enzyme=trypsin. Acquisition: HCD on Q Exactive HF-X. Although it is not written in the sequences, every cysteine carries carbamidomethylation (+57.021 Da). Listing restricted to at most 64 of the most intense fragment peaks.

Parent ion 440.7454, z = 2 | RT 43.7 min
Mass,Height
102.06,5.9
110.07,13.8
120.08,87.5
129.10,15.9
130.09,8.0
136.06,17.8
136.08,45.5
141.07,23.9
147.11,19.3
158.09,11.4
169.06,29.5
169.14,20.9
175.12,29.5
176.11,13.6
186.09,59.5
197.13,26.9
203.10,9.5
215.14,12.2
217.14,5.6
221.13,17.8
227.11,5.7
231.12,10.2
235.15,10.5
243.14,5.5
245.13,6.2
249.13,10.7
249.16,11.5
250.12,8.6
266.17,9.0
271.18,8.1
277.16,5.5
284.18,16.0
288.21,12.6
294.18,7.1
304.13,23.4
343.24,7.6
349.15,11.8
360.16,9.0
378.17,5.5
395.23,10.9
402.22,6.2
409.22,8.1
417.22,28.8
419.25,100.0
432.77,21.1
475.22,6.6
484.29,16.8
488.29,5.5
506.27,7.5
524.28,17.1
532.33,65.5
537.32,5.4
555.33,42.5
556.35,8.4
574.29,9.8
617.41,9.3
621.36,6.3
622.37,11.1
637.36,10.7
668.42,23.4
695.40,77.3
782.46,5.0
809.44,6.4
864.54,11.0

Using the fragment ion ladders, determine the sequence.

The precursor has m/z 440.7454 and charge 2+, which gives a neutral mass of 879.476 Da.

y series (read from the C-terminus; start 19.018, water plus a proton):
y1 175.12: +156.10 = R
y2 288.21: +113.09 = L/I
y3 419.25: +131.04 = M
y4 532.33: +113.08 = L/I
y5 695.40: +163.07 = Y
y6 809.44: +114.04 = N
Mass difference, last y ion to MH+: 71.04 = A

b series from the N-terminal end, starting value H+ (1.007):
b2 186.09: +185.08 = a gap (could be A + N, or G + Q, in either order)
b3 349.15: +163.06 = Y

matched_peptide = ANYIMLR; calculated_mass = 879.464 Da. Note that the steps do not separate L from I.

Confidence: confident
Fragment annotation:
- 136.08: imm(Y)
- 158.09: a2
- 169.06: b2-NH3
- 175.12: y1
- 186.09: b2
- 271.18: y2-NH3
- 288.21: y2
- 349.15: b3
- 402.22: y3-NH3
- 419.25: y3
- 532.33: y4
- 695.40: y5
- 809.44: y6